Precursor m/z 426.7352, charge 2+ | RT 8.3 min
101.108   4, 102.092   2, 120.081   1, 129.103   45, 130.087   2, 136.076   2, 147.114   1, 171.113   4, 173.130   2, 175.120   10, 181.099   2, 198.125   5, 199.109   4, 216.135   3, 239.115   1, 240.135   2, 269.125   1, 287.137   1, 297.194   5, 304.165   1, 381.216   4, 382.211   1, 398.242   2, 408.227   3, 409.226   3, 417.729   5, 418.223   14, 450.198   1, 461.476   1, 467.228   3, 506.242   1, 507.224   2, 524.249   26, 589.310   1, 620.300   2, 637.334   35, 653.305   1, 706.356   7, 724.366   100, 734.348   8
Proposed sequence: KSLGYER
P(correct): 99%
Intensity explained: 71% | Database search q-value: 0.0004 | Order not fixed by the main ion series: none
Marked peaks:
101.108,a1
136.076,immonium Y
171.113,internal LG
175.120,y1
198.125,b2-H2O
199.109,b2-NH3
216.135,b2
287.137,y2-NH3
304.165,y2
417.729,p-H2O++
418.223,p-NH3++
450.198,y3-NH3
467.228,y3
506.242,y4-H2O
507.224,y4-NH3
524.249,y4
637.334,y5
706.356,y6-H2O
724.366,y6

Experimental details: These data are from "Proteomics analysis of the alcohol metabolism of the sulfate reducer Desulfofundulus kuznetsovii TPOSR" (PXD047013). Origin (species): Desulfofundulus sp. TPOSR. Recorded for this sample: strain: TPOSR (DSM 110707); genome: GCF_011393055.1; material: cells; treatment: methanol (20 mM) as electron donor; time: mid-exponential phase. The peptides come from proteins digested with trypsin. Instrument used: Orbitrap Exploris 480. Fragmentation used: HCD.